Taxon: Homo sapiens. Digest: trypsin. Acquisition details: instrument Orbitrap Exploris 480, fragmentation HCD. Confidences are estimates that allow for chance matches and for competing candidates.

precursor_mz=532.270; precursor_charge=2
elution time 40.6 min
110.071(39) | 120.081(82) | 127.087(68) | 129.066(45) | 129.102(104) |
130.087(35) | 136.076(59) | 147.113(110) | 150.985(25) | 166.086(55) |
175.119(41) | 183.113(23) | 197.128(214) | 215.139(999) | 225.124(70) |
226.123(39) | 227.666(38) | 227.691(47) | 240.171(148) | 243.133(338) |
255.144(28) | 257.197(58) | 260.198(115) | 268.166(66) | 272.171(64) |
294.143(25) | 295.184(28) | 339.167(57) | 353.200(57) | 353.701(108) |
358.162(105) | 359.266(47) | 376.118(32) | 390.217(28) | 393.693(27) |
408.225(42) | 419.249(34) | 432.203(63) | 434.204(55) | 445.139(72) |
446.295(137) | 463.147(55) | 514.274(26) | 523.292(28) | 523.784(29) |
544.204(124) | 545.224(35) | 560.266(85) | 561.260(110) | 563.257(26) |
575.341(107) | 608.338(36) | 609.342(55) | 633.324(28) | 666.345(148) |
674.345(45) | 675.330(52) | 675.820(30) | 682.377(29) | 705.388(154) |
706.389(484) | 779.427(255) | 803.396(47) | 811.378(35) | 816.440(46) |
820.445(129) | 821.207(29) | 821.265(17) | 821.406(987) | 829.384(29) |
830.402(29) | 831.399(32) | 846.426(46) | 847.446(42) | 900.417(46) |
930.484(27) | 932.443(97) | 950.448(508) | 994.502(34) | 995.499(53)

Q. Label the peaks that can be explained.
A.
y1	147.11
y2	260.20
y3	359.27
y4	446.30
y5	575.34
y6	706.39
y7	821.41
y8	950.45
b2	243.13
b3	358.16
y1-H2O	129.10
y1-NH3	130.09
y7-H2O	803.40
y8-H2O	932.44
b2-H2O	225.12
a2	215.14
internal EDM	376.12
internal DMES	463.15

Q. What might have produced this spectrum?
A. LEDMESVLK
Confidence: near certain, 99%

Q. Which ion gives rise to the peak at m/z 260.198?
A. Peak m/z 260.198 -> y2: the last 2 residues (LK), charge 1+.